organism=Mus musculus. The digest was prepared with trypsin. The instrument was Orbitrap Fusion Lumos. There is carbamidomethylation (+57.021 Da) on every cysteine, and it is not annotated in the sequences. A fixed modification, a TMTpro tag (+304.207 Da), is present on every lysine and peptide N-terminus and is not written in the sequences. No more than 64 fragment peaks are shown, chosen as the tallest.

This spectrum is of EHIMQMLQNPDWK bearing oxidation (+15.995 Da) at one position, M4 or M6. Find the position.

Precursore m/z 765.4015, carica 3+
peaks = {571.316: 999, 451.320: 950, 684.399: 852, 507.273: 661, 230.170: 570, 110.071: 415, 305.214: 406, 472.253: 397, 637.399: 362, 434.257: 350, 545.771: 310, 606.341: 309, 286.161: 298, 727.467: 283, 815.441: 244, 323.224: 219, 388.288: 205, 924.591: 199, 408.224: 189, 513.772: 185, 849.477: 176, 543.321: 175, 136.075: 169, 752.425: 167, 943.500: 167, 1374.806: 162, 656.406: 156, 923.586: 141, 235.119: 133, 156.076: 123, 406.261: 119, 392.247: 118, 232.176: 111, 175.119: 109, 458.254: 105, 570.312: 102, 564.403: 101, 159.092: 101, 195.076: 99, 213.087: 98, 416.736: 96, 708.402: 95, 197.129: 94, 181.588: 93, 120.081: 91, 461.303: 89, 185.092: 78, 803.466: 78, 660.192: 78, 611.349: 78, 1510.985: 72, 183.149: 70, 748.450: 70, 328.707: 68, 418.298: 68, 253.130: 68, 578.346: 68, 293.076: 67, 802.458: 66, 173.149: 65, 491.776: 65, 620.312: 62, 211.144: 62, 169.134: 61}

The modification is located at M6, i.e. EHIMQM(ox)LQNPDWK. The site that agrees with b_4++ at 408.224, b_5++ at 472.253 and b_4 at 815.441 is M6 and not M4.

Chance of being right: 99%
Matched peaks:
110.07  immonium H
159.09  immonium W
185.09  internal-PD-CO
213.09  internal-PD
286.16  b_2++
305.21  cleaved tag
406.26  a_1
408.22  b_4++
434.26  b_1
451.32  y_1
472.25  b_5++
543.32  a_2
545.77  b_6++
571.32  b_2
637.40  y_2
656.41  a_3
684.40  b_3
752.43  y_3
815.44  b_4
849.48  y_4
943.50  b_5